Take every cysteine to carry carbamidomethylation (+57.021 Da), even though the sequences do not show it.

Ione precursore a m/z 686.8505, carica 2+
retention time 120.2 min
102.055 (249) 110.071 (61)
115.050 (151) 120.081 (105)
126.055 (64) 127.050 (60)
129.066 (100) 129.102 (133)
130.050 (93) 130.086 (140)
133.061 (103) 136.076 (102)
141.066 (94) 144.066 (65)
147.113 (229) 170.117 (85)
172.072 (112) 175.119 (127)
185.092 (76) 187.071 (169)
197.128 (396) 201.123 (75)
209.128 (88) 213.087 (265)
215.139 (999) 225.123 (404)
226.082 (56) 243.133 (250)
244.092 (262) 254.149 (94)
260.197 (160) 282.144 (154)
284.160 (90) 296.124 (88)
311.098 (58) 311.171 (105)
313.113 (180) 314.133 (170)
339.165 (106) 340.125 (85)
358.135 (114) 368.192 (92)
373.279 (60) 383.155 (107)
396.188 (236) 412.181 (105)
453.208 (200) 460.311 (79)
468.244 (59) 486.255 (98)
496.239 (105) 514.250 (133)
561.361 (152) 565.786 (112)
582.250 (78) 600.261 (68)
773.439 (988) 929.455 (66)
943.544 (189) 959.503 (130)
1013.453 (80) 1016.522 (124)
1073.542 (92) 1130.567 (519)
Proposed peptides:
1) ELGGGGEPDTSLIK [0.99]
Modifications: none | Molecular formula: C58H97N15O23 | Intensity explained: 69% | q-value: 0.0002
Fragment matches:
102.055 (249)[a1] 110.071 (61)[n/a]
115.050 (151)[internal-GG] 120.081 (105)[n/a]
126.055 (64)[n/a] 127.050 (60)[n/a]
129.066 (100)[n/a] 129.102 (133)[y1-H2O]
130.050 (93)[n/a] 130.086 (140)[y1-NH3]
133.061 (103)[n/a] 136.076 (102)[n/a]
141.066 (94)[n/a] 144.066 (65)[n/a]
147.113 (229)[y1] 170.117 (85)[n/a]
172.072 (112)[internal-GGG] 175.119 (127)[n/a]
185.092 (76)[internal-PD-CO] 187.071 (169)[internal-GE]
197.128 (396)[n/a] 201.123 (75)[internal-SL]
209.128 (88)[n/a] 213.087 (265)[internal-PD]
215.139 (999)[a2] 225.123 (404)[b2-H2O]
226.082 (56)[internal-GGE-H2O] 243.133 (250)[b2]
244.092 (262)[internal-GGE] 254.149 (94)[n/a]
260.197 (160)[y2] 282.144 (154)[b3-H2O]
284.160 (90)[n/a] 296.124 (88)[internal-PDT-H2O]
311.098 (58)[n/a] 311.171 (105)[n/a]
313.113 (180)[n/a] 314.133 (170)[internal-PDT]
339.165 (106)[b4-H2O] 340.125 (85)[n/a]
358.135 (114)[n/a] 368.192 (92)[n/a]
373.279 (60)[y3] 383.155 (107)[n/a]
396.188 (236)[b5-H2O] 412.181 (105)[n/a]
453.208 (200)[b6-H2O] 460.311 (79)[y4]
468.244 (59)[n/a] 486.255 (98)[n/a]
496.239 (105)[n/a] 514.250 (133)[internal-PDTSL]
561.361 (152)[y5] 565.786 (112)[y12++]
582.250 (78)[b7-H2O] 600.261 (68)[b7]
773.439 (988)[y7] 929.455 (66)[n/a]
943.544 (189)[n/a] 959.503 (130)[y9]
1013.453 (80)[n/a] 1016.522 (124)[y10]
1073.542 (92)[y11] 1130.567 (519)[y12]

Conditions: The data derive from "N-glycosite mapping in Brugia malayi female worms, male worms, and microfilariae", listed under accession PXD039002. Biological source: Brugia malayi. Sample conditions: material: whole worms; time: adult male; treatment: PNGase F deglycosylation in 18O water; extract: total tryptic peptides (no enrichment). The protein sample was treated with trypsin for digestion. MS used: Q Exactive.